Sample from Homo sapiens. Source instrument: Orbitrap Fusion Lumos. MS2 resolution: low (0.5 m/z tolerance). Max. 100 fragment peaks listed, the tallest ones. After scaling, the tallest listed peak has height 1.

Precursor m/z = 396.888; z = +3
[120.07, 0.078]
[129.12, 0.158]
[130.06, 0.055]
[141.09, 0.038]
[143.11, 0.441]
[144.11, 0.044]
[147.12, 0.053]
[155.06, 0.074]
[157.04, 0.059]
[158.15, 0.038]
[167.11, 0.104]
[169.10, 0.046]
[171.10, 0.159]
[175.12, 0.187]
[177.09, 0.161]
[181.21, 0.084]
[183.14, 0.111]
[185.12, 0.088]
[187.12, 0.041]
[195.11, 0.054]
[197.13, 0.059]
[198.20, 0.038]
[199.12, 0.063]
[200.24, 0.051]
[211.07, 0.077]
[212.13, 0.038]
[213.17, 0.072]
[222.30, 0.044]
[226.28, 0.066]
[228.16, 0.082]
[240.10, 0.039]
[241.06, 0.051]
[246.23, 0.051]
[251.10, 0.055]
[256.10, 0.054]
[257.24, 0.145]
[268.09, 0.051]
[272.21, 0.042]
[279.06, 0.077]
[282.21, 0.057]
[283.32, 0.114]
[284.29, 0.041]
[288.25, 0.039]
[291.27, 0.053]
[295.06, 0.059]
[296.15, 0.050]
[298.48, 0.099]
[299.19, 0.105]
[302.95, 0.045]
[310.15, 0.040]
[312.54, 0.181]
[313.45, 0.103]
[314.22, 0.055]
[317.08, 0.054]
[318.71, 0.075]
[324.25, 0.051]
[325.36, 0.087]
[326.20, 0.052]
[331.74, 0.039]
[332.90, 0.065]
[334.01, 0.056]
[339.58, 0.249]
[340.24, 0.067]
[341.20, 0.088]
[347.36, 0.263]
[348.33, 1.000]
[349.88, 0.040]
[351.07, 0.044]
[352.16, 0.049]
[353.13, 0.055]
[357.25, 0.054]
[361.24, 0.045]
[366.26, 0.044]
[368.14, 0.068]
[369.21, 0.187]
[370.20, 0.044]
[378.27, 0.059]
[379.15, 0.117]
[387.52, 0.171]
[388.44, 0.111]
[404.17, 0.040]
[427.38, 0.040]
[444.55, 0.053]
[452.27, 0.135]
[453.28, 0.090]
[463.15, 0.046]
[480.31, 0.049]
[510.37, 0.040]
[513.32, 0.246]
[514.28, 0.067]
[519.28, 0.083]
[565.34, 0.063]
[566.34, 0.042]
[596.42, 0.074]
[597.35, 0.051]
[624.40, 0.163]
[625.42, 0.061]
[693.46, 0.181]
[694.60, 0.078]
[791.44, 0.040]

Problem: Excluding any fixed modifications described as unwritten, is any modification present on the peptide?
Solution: Yes, modified as follows: phosphorylation on T6.

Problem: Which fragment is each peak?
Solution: 175.12 (y_1 +R); 513.32 (y_4 +PIK); 257.24 (y_4^2); 791.44 (y_6 +PT[+79.9663]); 171.10 (b_2 +AV); 596.42 (y_5-H3PO4); 693.46 (y_6-H3PO4); 143.11 (a_2); 387.52 (b_7^2 or y_6-H2O^2); 514.28 (y_4 iso1); 694.60 (y_6-H3PO4 iso1)

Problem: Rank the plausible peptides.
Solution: AVLNPT[+79.9663]PIKR (prob. 99%)